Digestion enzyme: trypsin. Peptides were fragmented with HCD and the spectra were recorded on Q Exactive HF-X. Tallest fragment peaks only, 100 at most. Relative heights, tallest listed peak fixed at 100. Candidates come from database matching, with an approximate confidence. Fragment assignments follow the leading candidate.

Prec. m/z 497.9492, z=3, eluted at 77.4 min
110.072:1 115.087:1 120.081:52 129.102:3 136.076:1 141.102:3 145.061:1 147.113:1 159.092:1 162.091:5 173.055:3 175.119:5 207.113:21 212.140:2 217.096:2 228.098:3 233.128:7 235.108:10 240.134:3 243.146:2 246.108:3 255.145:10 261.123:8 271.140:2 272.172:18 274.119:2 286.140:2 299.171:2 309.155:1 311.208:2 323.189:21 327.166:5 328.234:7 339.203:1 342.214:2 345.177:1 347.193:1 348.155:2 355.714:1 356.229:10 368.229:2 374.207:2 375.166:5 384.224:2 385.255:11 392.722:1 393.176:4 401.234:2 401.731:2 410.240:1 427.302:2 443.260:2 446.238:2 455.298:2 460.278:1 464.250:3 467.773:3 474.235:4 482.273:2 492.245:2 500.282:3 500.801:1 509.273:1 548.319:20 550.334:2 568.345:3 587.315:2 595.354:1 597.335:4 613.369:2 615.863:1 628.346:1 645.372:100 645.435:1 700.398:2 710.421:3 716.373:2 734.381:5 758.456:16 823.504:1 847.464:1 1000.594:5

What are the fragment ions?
{"F immonium": 120.081, "Y immonium": 136.076, "internal SG": 145.061, "y_1": 175.119, "a_2": 207.113, "b_2-H2O": 217.096, "internal SGT-H2O": 228.098, "internal PY-CO": 233.128, "b_2": 235.108, "internal SGT": 246.108, "y_2-NH3": 255.145, "internal PY": 261.123, "y_2": 272.172, "b_3-H2O": 274.119, "y_5(2+)": 323.189, "internal K[GG]L-CO": 328.234, "internal VK[GG]": 342.214, "internal SGTV": 345.177, "internal K[GG]L": 356.229, "y_3-NH3": 368.229, "internal LPY": 374.207, "b_4-H2O": 375.166, "y_3": 385.255, "b_4": 393.176, "internal TVK[GG]": 443.260, "internal VK[GG]L": 455.298, "b_8-NH3(2+)": 464.250, "b_5-H2O": 474.235, "b_5": 492.245, "internal GTVK[GG]": 500.282, "y_7(2+)": 500.801, "y_4": 548.319, "y_8(2+)": 550.334, "y_5-NH3": 628.346, "y_5": 645.372, "b_6-H2O": 716.373, "b_6": 734.381, "y_6": 758.456, "b_7": 847.464, "y_7": 1000.594}

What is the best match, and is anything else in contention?
FSGTVK[GG]LPYIPR (0.99)

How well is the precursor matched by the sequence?
The computed m/z is 497.9488; the error is therefore +0.8 ppm.

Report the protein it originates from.
Ribosomal protein (A0A0F7SE76), residues 51 to 62.

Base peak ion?
The ion observed at m/z 645.372 is y_5. It represents the last 5 residues (PYIPR), charge 1+.